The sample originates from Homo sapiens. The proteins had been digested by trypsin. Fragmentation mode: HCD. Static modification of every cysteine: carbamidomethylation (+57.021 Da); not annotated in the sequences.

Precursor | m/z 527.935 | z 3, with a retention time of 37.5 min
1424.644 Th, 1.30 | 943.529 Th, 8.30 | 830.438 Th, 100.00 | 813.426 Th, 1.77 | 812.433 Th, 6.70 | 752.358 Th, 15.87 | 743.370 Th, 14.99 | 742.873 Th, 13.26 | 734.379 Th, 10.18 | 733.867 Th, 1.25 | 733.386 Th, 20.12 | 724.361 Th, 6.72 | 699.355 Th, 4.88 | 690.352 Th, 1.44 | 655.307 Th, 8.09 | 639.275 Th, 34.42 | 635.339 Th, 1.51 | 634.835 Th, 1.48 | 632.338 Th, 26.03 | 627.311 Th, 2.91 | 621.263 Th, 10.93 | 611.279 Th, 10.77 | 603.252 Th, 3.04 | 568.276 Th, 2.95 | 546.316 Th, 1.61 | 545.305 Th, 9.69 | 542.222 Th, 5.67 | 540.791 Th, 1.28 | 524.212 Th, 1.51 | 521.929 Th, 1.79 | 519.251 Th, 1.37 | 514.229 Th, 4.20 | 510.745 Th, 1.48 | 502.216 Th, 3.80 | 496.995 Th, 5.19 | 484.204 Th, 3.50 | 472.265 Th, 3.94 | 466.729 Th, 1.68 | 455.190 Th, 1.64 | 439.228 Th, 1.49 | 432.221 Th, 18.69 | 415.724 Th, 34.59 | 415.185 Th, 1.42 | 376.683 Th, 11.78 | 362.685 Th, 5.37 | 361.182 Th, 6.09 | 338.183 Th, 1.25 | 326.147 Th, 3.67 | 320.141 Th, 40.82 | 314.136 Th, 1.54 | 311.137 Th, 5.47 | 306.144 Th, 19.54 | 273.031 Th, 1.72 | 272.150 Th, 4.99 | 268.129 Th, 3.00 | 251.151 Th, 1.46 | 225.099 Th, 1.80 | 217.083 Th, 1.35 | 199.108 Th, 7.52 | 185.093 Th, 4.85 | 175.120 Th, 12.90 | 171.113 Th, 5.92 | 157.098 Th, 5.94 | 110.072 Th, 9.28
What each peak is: 110.072 immonium H, 157.098 a2, 171.113 internal PT-CO, 175.120 y1, 185.093 b2, 199.108 internal PT, 217.083 internal SQ(deam), 225.099 internal SH, 251.151 internal HL, 311.137 b6-H2O^2, 314.136 b3, 320.141 b6^2, 326.147 internal TSH, 338.183 internal SHL, 361.182 y3, 376.683 b7^2, 415.185 b4, 415.724 y8^2, 432.221 y4, 439.228 internal TSHL, 455.190 internal Q(deam)TSH, 466.729 b9-H2O^2, 472.265 y9^2, 484.204 b5-H2O, 502.216 b5, 519.251 b10^2, 521.929 precursor-H2O^3, 540.791 y10^2, 545.305 y5, 611.279 a6, 621.263 b6-H2O, 632.338 y6, 634.835 y12^2, 635.339 y12^2 M+1, 639.275 b6, 690.352 y13-H2O^2, 699.355 y13^2, 724.361 a7, 733.386 y7, 733.867 y14-H2O^2, 742.873 y14^2, 743.370 y14^2 M+1, 752.358 b7, 812.433 y8-H2O, 830.438 y8, 943.529 y9
Proposed peptide: PSQ(deam)TSHLPTSLAADR (prob. 0.99)
Modifications: deamidation on Q3 | Formula: C66H108N20O25 | Calculated monoisotopic mass: 1580.7794 Da | Explained intensity: 85% | Bond coverage: 13 of 14 | Protein match: Uncharacterized protein C19orf44 (C19orf44, Q9H6X5) | Protein positions: 273-287 | Taxon: Homo sapiens | Stretches of unproven order: A13-D14